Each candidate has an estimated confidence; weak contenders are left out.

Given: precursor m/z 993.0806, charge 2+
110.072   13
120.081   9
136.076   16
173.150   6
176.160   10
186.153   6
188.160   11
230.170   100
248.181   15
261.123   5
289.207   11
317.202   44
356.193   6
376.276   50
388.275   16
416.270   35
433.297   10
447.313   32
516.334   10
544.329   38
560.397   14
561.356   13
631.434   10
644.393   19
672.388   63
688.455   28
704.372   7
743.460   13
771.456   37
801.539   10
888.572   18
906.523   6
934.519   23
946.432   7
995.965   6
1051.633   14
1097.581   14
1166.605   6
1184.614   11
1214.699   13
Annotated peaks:
y1: 376.28
y2: 447.31
y3: 560.40
y4: 631.43
y5: 688.46
y6: 801.54
y7: 888.57
y8: 1051.63
y9: 1214.70
b1: 317.20
b2: 416.27
b3: 544.33
b4: 672.39
b5: 771.46
b6: 934.52
b7: 1097.58
b8: 1184.61
b8-H2O: 1166.61
a1: 289.21
a2: 388.28
a3: 516.33
a4: 644.39
a5: 743.46
a6: 906.52
internal-VQQ: 356.19
imm(Y): 136.08
cleaved tag: 230.17
Best match: (+229.16)-SVQQVYYSIGALAK(+229.16) (very strong, 99%)
Chemical formula: C86[13C]8H151N19[15N]2O25
Matched intensity: 85%
Cleavages seen: 13 of 13
Protein: Myosin-6 (Myh6, Q02566)
Protein positions: 417-430
Protein's organism: Mus musculus
Neutral mass: 1984.147 Da
Peptide ends: one end was not made by the enzyme

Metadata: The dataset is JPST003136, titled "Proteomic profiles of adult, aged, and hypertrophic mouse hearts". The biological source of the sample is Mus musculus. Conditions of this sample: strain: C57BL/6J; material: heart left ventricle. Proteolytic enzyme: trypsin. The spectra come from Q Exactive, and fragmentation was by HCD.